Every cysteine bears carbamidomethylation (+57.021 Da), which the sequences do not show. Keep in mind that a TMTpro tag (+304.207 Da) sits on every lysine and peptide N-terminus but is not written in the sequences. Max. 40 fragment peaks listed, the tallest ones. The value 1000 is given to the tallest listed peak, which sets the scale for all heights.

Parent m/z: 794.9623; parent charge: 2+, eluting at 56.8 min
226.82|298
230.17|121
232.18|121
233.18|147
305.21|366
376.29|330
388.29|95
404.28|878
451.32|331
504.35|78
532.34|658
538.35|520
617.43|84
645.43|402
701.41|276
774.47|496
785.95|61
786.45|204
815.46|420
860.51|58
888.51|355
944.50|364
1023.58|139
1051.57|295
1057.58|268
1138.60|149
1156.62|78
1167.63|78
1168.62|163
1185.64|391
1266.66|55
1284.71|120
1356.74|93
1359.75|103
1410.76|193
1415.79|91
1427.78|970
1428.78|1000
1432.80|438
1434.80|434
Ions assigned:
451.32  y(1)
538.35  y(2)
701.41  y(3)
815.46  y(4)
944.50  y(5)
1057.58  y(6)
1185.64  y(7)
404.28  b(1)
532.34  b(2)
645.43  b(3)
774.47  b(4)
888.51  b(5)
1051.57  b(6)
1138.60  b(7)
1167.63  y(7)-H2O
1168.62  y(7)-NH3
376.29  a(1)
504.35  a(2)
617.43  a(3)
860.51  a(5)
1023.58  a(6)
785.95  p-H2O++
786.45  p-NH3++
305.21  whole tag
Peptide: VQLENYSK
How sure: 0.99
Mods: only the fixed ones | Elemental formula: C59[13C]14H119N13[15N]4O21 | Error: -1.1 ppm | Share of listed intensity explained: 63% | Cleavages seen: 7 of 7 | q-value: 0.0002 | Protein: histidine kinase (B9G79_07180, A0A1Z3N7E7) | Position in protein: 140-147 | Organism: Bdellovibrio bacteriovorus | Precursor neutral mass: 1587.910 Da | Residues whose order the peaks leave open: none

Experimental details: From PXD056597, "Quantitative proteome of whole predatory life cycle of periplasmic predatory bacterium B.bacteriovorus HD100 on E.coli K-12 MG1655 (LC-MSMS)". The sample comes from Bdellovibrio bacteriovorus HD100. Experimental condition: strain: HD100 and K-12 MG1655; material: cell pellet; genotype: wild type; medium: Ca/HEPES buffer. The peptides result from digestion with trypsin. Spectra from Orbitrap Fusion Lumos.